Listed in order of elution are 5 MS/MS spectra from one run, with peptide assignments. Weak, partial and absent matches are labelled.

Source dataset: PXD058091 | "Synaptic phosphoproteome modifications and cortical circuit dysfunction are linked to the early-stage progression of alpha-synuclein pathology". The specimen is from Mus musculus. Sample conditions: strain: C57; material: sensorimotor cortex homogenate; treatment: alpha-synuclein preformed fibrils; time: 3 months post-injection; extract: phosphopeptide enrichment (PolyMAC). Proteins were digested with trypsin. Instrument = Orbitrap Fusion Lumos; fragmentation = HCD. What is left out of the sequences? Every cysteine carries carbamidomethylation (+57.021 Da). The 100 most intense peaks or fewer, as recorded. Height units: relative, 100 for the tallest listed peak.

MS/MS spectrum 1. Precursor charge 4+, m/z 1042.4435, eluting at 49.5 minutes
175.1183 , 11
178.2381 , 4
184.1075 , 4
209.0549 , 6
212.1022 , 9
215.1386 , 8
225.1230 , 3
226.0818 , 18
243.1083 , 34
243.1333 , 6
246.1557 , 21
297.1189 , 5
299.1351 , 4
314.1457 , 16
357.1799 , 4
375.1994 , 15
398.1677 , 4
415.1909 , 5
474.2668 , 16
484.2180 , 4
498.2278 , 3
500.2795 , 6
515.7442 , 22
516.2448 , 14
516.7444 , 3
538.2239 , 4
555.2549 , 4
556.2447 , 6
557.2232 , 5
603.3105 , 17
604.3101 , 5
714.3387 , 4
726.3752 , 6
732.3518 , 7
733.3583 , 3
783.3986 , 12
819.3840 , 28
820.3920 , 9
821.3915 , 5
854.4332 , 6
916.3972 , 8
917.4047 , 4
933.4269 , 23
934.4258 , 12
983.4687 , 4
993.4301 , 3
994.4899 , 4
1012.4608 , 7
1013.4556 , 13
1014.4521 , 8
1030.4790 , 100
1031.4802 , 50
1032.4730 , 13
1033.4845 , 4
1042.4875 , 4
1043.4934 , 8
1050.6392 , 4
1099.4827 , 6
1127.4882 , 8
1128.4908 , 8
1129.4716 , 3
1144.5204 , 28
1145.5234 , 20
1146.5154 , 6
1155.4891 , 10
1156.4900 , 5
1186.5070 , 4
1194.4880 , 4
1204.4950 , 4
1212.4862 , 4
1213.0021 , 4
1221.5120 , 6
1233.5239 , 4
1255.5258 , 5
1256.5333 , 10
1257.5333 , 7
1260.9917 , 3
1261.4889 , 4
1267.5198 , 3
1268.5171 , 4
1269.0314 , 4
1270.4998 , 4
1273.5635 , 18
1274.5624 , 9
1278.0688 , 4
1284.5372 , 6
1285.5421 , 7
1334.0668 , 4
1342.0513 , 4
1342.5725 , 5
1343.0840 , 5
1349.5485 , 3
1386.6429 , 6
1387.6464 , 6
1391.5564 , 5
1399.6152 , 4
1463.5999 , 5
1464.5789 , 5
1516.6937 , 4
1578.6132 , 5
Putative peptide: NQATSASSEKDNDDDQS[+79.9663]DKGTYTIELENPNSEEVEAR - 45%; alternatively NQATSASSEKDNDDDQSDKGTYT[+79.9663]IELENPNSEEVEAR - 25%; alternatively NQATSASSEKDNDDDQSDKGT[+79.9663]YTIELENPNSEEVEAR - 20%
Too few site-determining ions to place the modification firmly.
Identified fragments, taking the likeliest candidate: [(175.1183, "y1 +R"), (246.1557, "y2 +A"), (375.1994, "y3 +E"), (474.2668, "y4 +V"), (603.3105, "y5 +E"), (732.3518, "y6 +E"), (819.3840, "y7 +S"), (933.4269, "y8 +N"), (1030.4790, "y9 +P"), (515.7442, "y9(2+)"), (1144.5204, "y10 +N"), (1273.5635, "y11 +E"), (1386.6429, "y12 +L"), (243.1083, "b2 +NQ"), (314.1457, "b3 +A"), (415.1909, "b4 +T"), (1233.5239, "b12"), (1463.5999, "b14 +DD"), (1578.6132, "b15 +D"), (714.3387, "y6-H2O"), (916.3972, "y8-NH3"), (1012.4608, "y9-H2O"), (1013.4556, "y9-NH3"), (1127.4882, "y10-NH3"), (1256.5333, "y11-NH3"), (226.0818, "b2-NH3"), (297.1189, "b3-NH3"), (398.1677, "b4-NH3"), (484.2180, "b5-H2O"), (555.2549, "b6-H2O"), (1260.9917, "b23-H2O(2+)"), (184.1075, "NP-CO internal"), (212.1022, "NP internal"), (215.1386, "TI internal"), (225.1230, "IE-H2O internal"), (243.1333, "IE internal"), (299.1351, "PNS internal"), (557.2232, "PNSEE internal"), (516.2448, "y9(2+) iso1"), (516.7444, "y9(2+) iso2"), (604.3101, "y5 iso1"), (733.3583, "y6 iso1"), (820.3920, "y7 iso1"), (821.3915, "y7 iso2"), (917.4047, "y8-NH3 iso1"), (934.4258, "y8 iso1"), (1014.4521, "y9-NH3 iso1"), (1031.4802, "y9 iso1"), (1128.4908, "y10-NH3 iso1"), (1145.5234, "y10 iso1"), (1257.5333, "y11-NH3 iso1"), (1261.4889, "b23-H2O(2+) iso1"), (1274.5624, "y11 iso1"), (1387.6464, "y12 iso1")]

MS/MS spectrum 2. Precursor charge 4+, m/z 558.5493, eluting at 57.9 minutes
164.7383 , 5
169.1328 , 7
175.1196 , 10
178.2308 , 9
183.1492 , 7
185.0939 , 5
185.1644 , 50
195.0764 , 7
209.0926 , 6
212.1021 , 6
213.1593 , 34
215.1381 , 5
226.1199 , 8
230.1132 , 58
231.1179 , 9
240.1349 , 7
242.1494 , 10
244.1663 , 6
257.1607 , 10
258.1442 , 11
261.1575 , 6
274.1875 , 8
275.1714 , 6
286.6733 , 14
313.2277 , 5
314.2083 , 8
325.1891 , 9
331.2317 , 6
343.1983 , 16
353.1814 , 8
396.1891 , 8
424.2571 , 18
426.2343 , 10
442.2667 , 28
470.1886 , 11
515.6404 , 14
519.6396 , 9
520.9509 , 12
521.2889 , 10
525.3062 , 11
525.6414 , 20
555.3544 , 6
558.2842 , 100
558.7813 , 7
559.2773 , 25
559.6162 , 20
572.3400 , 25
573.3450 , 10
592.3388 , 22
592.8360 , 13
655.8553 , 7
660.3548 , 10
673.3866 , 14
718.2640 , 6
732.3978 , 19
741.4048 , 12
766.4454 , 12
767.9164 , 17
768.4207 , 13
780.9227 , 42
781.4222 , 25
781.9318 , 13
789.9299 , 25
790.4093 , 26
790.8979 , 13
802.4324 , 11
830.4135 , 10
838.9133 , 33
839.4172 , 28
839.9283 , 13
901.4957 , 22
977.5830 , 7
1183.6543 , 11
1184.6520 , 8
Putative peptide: VITQIPGATS[+79.9663]PGKVETPSLQK - 85%; alternatively VITQIPGAT[+79.9663]SPGKVETPSLQK - 15%
Too few site-determining ions to place the modification firmly.
Mods: phosphorylation on S10
Identified fragments, taking the likeliest candidate: [(275.1714, "y2 +QK"), (572.3400, "y5 +PSL"), (286.6733, "y5(2+)"), (673.3866, "y6 +T"), (802.4324, "y7 +E"), (901.4957, "y8 +V"), (1183.6543, "y11 +PGK"), (592.3388, "y11(2+)"), (838.9133, "y16(2+)"), (213.1593, "b2 +VI"), (314.2083, "b3 +T"), (442.2667, "b4 +Q"), (555.3544, "b5 +I"), (830.4135, "b16(2+)"), (257.1607, "y2-H2O"), (258.1442, "y2-NH3"), (741.4048, "y15-H3PO4(2+)"), (789.9299, "y16-H3PO4(2+)"), (424.2571, "b4-H2O"), (185.1644, "a2"), (185.0939, "PS internal"), (212.1021, "TQ-H2O internal"), (215.1381, "IT internal"), (226.1199, "PGA internal"), (230.1132, "TQ internal"), (242.1494, "QI internal"), (325.1891, "ITQ-H2O internal"), (343.1983, "ITQ internal"), (426.2343, "PSLQ internal"), (231.1179, "TQ internal iso1"), (573.3450, "y5 iso1"), (592.8360, "y11(2+) iso1"), (839.4172, "y16(2+) iso1"), (1184.6520, "y11 iso1")]

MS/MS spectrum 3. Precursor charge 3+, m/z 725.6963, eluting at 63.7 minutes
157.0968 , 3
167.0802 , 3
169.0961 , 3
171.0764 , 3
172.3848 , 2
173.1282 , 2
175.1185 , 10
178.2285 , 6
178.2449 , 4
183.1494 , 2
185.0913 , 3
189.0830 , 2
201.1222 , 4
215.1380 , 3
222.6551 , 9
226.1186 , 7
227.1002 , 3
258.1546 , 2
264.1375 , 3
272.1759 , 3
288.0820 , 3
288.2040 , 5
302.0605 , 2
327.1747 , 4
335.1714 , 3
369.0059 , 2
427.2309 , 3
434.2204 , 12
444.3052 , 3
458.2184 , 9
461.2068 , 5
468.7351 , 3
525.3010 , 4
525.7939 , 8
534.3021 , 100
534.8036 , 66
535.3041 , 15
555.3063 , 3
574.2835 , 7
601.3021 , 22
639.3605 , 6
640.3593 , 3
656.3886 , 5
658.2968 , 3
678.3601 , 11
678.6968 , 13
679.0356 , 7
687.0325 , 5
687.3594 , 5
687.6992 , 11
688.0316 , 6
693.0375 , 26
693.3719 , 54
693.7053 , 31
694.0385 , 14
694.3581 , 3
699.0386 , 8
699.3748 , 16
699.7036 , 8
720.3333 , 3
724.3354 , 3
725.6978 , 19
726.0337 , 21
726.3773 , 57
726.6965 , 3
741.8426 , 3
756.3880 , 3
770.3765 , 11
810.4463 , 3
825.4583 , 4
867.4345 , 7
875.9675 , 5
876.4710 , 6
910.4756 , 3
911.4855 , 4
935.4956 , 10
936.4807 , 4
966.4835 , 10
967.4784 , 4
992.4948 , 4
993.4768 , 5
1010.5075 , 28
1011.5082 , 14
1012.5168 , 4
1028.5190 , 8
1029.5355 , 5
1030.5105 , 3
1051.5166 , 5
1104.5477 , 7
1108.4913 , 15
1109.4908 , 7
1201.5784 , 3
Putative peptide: RTS[+79.9663]MPLLNDPQSVPDRLR - 98%
Mods: phosphorylation on S3
Identified fragments: [(175.1185, "y1 +R"), (288.2040, "y2 +L"), (444.3052, "y3 +R"), (222.6551, "y3(2+)"), (656.3886, "y5 +PD"), (534.3021, "y9(2+)"), (810.4463, "y14(2+)"), (875.9675, "y15(2+) +M"), (258.1546, "b2 +RT"), (993.4768, "b8"), (1108.4913, "b9 +D"), (639.3605, "y5-NH3"), (825.4583, "y7-NH3"), (525.3010, "y9-H2O(2+)"), (525.7939, "y9-NH3(2+)"), (910.4756, "y16-H3PO4(2+)"), (327.1747, "b3-H3PO4"), (458.2184, "b4-H3PO4"), (1010.5075, "b9-H3PO4"), (658.2968, "b11-H2O(2+)"), (693.0375, "precursor-H3PO4(3+)"), (725.6978, "precursor(3+)"), (226.1186, "PQ internal"), (534.8036, "y9(2+) iso1"), (535.3041, "y9(2+) iso2"), (640.3593, "y5-NH3 iso1"), (693.3719, "precursor-H3PO4(3+) iso1"), (693.7053, "precursor-H3PO4(3+) iso2"), (694.0385, "precursor-H3PO4(3+) iso3"), (726.0337, "precursor(3+) iso1"), (876.4710, "y15(2+) iso1"), (1011.5082, "b9-H3PO4 iso1"), (1012.5168, "b9-H3PO4 iso2"), (1109.4908, "b9 iso1")]

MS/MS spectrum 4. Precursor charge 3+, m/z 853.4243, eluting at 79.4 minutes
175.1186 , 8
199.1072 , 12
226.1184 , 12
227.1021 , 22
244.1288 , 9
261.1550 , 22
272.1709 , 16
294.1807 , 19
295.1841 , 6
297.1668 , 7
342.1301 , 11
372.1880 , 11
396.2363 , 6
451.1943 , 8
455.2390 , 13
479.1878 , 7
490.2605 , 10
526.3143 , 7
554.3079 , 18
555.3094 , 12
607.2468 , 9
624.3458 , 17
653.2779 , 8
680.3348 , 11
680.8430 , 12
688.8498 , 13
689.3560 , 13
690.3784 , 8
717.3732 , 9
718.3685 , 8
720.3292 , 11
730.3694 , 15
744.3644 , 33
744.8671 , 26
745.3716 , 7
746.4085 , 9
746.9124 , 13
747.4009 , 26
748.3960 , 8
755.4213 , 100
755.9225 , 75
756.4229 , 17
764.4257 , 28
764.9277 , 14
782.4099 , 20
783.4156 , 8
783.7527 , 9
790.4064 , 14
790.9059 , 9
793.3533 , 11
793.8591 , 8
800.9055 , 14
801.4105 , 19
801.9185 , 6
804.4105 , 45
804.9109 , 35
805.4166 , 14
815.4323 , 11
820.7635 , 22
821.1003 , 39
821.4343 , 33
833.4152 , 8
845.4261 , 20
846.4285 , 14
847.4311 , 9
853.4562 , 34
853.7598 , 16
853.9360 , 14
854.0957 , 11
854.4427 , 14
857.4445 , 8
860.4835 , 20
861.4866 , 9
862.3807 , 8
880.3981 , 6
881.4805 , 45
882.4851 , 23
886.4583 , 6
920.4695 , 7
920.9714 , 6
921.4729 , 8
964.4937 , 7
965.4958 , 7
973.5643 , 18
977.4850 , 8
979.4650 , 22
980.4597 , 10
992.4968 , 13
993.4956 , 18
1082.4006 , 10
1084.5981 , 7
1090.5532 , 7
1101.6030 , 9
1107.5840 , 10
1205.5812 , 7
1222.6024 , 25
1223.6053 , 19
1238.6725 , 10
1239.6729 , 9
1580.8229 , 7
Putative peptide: RGLS[+79.9663]LDSAVPEDHQLLGSLTQNK - 99%
Mods: phosphorylation on S4
Identified fragments: [(261.1550, "y2 +NK"), (490.2605, "y4 +TQ"), (690.3784, "y6 +SL"), (747.4009, "y7 +G"), (860.4835, "y8 +L"), (973.5643, "y9 +L"), (1238.6725, "y11 +HQ"), (790.4064, "y14(2+) +PED"), (880.3981, "b8"), (979.4650, "b9 +V"), (793.3533, "b14(2+)"), (244.1288, "y2-NH3"), (372.1880, "y3-NH3"), (730.3694, "y7-NH3"), (1084.5981, "y10-NH3"), (396.2363, "b4-H3PO4"), (624.3458, "b6-H3PO4"), (782.4099, "b8-H3PO4"), (862.3807, "b8-H2O"), (881.4805, "b9-H3PO4"), (1107.5840, "b11-H3PO4"), (1222.6024, "b12-H3PO4"), (680.3348, "b13-H3PO4(2+)"), (720.3292, "b13-H2O(2+)"), (744.3644, "b14-H3PO4(2+)"), (800.9055, "b15-H3PO4(2+)"), (857.4445, "b16-H3PO4(2+)"), (820.7635, "precursor-H3PO4(3+)"), (342.1301, "PED internal"), (451.1943, "GLS[+79.9663]L internal"), (479.1878, "PEDH internal"), (607.2468, "PEDHQ internal"), (680.8430, "b13-H3PO4(2+) iso1"), (744.8671, "b14-H3PO4(2+) iso1"), (745.3716, "b14-H3PO4(2+) iso2"), (783.4156, "b8-H3PO4 iso1"), (790.9059, "y14(2+) iso1"), (793.8591, "b14(2+) iso1"), (801.4105, "b15-H3PO4(2+) iso1"), (801.9185, "b15-H3PO4(2+) iso2"), (821.1003, "precursor-H3PO4(3+) iso1"), (821.4343, "precursor-H3PO4(3+) iso2"), (861.4866, "y8 iso1"), (882.4851, "b9-H3PO4 iso1"), (980.4597, "b9 iso1"), (1223.6053, "b12-H3PO4 iso1"), (1239.6729, "y11 iso1")]

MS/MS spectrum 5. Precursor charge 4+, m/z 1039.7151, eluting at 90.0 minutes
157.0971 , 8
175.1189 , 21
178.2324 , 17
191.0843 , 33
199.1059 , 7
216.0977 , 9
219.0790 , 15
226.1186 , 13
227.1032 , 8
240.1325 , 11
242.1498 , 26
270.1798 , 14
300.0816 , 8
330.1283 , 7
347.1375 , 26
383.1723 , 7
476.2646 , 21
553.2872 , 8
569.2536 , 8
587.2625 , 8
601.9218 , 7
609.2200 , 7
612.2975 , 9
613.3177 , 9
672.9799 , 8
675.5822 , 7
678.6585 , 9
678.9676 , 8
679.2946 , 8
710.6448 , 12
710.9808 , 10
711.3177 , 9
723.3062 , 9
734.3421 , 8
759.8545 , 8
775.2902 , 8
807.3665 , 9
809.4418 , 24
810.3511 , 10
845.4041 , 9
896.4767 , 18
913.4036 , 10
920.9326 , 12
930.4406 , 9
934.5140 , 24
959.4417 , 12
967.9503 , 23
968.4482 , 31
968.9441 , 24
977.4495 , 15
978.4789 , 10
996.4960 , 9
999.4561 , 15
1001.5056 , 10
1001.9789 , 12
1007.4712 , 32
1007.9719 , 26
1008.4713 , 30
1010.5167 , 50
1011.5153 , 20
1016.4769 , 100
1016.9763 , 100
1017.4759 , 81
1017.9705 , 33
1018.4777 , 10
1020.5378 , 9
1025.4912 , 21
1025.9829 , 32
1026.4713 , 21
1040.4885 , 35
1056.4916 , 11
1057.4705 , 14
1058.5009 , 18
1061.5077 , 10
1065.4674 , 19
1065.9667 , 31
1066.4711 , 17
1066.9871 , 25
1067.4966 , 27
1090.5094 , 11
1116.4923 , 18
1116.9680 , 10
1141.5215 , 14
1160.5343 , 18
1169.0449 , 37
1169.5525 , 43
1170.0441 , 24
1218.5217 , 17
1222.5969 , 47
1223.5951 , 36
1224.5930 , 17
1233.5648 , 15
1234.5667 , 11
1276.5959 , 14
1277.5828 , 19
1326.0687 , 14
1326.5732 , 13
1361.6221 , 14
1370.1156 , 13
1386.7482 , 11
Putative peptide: SMQFDDSIGVLQANSQGFTPPGMDRSS[+79.9663]PDNSPVHGMLR - 75%; alternatively SMQFDDSIGVLQANSQGFTPPGMDRS[+79.9663]SPDNSPVHGMLR - 15%
Too few site-determining ions to place the modification firmly.
Identified fragments, taking the likeliest candidate: [(175.1189, "y1 +R"), (476.2646, "y4 +GML"), (613.3177, "y5 +H"), (809.4418, "y7 +PV"), (896.4767, "y8 +S"), (1010.5167, "y9 +N"), (1222.5969, "y11 +PD"), (1065.4674, "y19(2+)"), (710.6448, "y19(3+)"), (219.0790, "b2 +SM"), (347.1375, "b3 +Q"), (967.9503, "y18-H3PO4(2+)"), (1016.4769, "y19-H3PO4(2+)"), (1169.0449, "y22-H3PO4(2+)"), (1276.5959, "y24-H3PO4(2+)"), (191.0843, "a2"), (270.1798, "IGV internal"), (383.1723, "PPGM internal"), (710.9808, "y19(3+) iso1"), (711.3177, "y19(3+) iso2"), (968.4482, "y18-H3PO4(2+) iso1"), (968.9441, "y18-H3PO4(2+) iso2"), (1011.5153, "y9 iso1"), (1016.9763, "y19-H3PO4(2+) iso1"), (1017.4759, "y19-H3PO4(2+) iso2"), (1017.9705, "y19-H3PO4(2+) iso3"), (1065.9667, "y19(2+) iso1"), (1066.4711, "y19(2+) iso2"), (1169.5525, "y22-H3PO4(2+) iso1"), (1170.0441, "y22-H3PO4(2+) iso2"), (1223.5951, "y11 iso1"), (1224.5930, "y11 iso2")]